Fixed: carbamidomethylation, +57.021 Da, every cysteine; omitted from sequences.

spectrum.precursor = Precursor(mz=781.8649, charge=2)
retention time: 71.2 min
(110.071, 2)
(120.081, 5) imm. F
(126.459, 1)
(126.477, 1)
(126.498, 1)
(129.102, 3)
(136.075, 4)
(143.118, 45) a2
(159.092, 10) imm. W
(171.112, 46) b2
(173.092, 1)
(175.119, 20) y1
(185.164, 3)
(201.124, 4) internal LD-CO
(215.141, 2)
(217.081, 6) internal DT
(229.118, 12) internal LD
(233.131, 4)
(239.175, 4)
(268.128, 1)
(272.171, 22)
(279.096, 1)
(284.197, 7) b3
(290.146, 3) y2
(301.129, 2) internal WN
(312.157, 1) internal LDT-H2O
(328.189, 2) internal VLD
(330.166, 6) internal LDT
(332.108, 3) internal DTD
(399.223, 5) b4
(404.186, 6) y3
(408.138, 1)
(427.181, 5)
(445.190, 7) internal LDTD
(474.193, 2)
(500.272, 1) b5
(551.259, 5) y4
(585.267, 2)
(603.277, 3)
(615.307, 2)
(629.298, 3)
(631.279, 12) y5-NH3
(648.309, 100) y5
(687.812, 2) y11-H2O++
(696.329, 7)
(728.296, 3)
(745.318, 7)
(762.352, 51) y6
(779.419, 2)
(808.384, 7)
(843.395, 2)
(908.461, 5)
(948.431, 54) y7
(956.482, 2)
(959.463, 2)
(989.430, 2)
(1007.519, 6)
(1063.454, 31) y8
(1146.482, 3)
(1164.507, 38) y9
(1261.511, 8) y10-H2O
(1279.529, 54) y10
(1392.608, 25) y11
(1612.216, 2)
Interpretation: AVLDTDWNPFNDR, probability 0.99
Modifications: none
Formula: C69H99N19O23
Calculated monoisotopic mass: 1561.7161 Da
Precursor error: -0.6 ppm
Explained intensity: 83%
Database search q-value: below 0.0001
Source protein: Coronin (SMACR_02227, A0A8S8ZN49)
Organism: Sordaria macrospora
Specificity: one end was not made by the enzyme

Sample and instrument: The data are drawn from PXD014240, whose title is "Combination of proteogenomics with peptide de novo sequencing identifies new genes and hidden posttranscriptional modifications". The sample material stems from Sordaria macrospora. The protease here was trypsin.